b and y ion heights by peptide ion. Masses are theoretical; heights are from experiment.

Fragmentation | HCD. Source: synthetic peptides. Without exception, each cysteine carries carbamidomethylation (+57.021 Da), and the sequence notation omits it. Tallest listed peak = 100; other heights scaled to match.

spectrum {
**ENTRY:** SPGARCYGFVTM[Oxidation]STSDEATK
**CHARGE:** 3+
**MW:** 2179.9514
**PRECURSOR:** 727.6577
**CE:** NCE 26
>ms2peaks
m/z 147.113 I 7 "y1", m/z 185.092 I 5 "b2", m/z 242.114 I 1 "b3", m/z 248.160 I 8 "y2",
m/z 313.151 I 2 "b4", m/z 319.198 I 10 "y3", m/z 396.677 I 2 "b7++", m/z 425.187 I 6 "b8++",
m/z 448.240 I 9 "y4", m/z 469.252 I 2 "b5", m/z 493.211 I 17 "y9++", m/z 498.721 I 73 "b9++",
m/z 543.735 I 72 "y10++", m/z 548.256 I 64 "b10++", m/z 563.267 I 7 "y5", m/z 593.269 I 15 "y11++",
m/z 598.779 I 42 "b11++", m/z 629.282 I 2 "b6", m/z 650.299 I 34 "y6", m/z 666.803 I 4 "y12++",
m/z 672.297 I 21 "b12++", m/z 715.813 I 12 "b13++", m/z 751.347 I 37 "y7", m/z 766.337 I 2 "b14++",
m/z 792.346 I 11 "b7", m/z 838.379 I 100 "y8", m/z 849.367 I 20 "b8", m/z 934.911 I 4 "y16++",
m/z 967.406 I 9 "b18++", m/z 970.430 I 2 "y17++", m/z 985.414 I 53 "y9", m/z 996.436 I 74 "b9",
m/z 998.941 I 14 "y18++", m/z 1017.930 I 2 "b19++", m/z 1086.462 I 86 "y10", m/z 1095.504 I 69 "b10",
m/z 1185.530 I 10 "y11", m/z 1196.552 I 12 "b11"
}

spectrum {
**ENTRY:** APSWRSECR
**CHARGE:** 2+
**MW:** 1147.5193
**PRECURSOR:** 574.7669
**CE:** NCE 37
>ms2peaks
m/z 169.097 I 26 "b2", m/z 175.119 I 43 "y1", m/z 256.129 I 12 "b3", m/z 335.150 I 100 "y2",
m/z 354.166 I 4 "y5++", m/z 442.208 I 2 "b4", m/z 447.206 I 11 "y6++", m/z 464.192 I 7 "y3",
m/z 490.722 I 11 "y7++", m/z 539.248 I 24 "y8++", m/z 551.224 I 46 "y4", m/z 598.310 I 10 "b5",
m/z 685.342 I 7 "b6", m/z 814.384 I 38 "b7", m/z 974.415 I 8 "b8", m/z 980.437 I 2 "y7"
}

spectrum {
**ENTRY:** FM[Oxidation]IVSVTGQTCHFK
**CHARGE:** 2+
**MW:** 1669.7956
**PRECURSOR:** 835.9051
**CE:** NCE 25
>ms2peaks
m/z 147.113 I 24 "y1", m/z 294.181 I 10 "y2", m/z 295.111 I 45 "b2", m/z 408.195 I 35 "b3",
m/z 507.264 I 14 "b4", m/z 688.853 I 17 "y12++", m/z 877.398 I 20 "y7", m/z 978.446 I 38 "y8",
m/z 1077.515 I 23 "y9", m/z 1164.547 I 100 "y10", m/z 1263.615 I 42 "y11", m/z 1376.699 I 16 "y12",
m/z 1523.734 I 12 "y13"
}

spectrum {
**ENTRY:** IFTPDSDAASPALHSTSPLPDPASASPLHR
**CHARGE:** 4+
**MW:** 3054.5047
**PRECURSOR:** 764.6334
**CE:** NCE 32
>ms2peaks
m/z 175.119 I 19 "y1", m/z 261.160 I 78 "b2", m/z 261.661 I 8 "y4++", m/z 305.177 I 5 "y5++",
m/z 362.207 I 27 "b3", m/z 384.212 I 9 "y7++", m/z 419.730 I 6 "y8++", m/z 425.262 I 2 "y3",
m/z 468.257 I 97 "y9++", m/z 522.315 I 41 "y4", m/z 525.770 I 4 "y10++", m/z 574.287 I 46 "b5",
m/z 574.296 I 46 "y11++", m/z 609.347 I 37 "y5", m/z 679.365 I 9 "y13++", m/z 680.384 I 33 "y6",
m/z 767.416 I 79 "y7", m/z 816.921 I 4 "y16++", m/z 838.453 I 41 "y8", m/z 885.450 I 4 "y17++",
m/z 898.429 I 3 "b18++", m/z 898.775 I 3 "y27+++", m/z 932.458 I 4 "y28+++", m/z 935.506 I 100 "y9",
m/z 977.511 I 2 "y19++", m/z 1026.037 I 9 "y20++", m/z 1050.533 I 14 "y10", m/z 1069.553 I 6 "y21++",
m/z 1105.072 I 4 "y22++", m/z 1140.590 I 4 "y23++", m/z 1147.585 I 40 "y11", m/z 1241.620 I 2 "y25++",
m/z 1260.670 I 3 "y12", m/z 1286.626 I 2 "b13", m/z 1299.133 I 4 "y26++", m/z 1357.722 I 11 "y13",
m/z 1444.754 I 3 "y14", m/z 1632.834 I 4 "y16"
}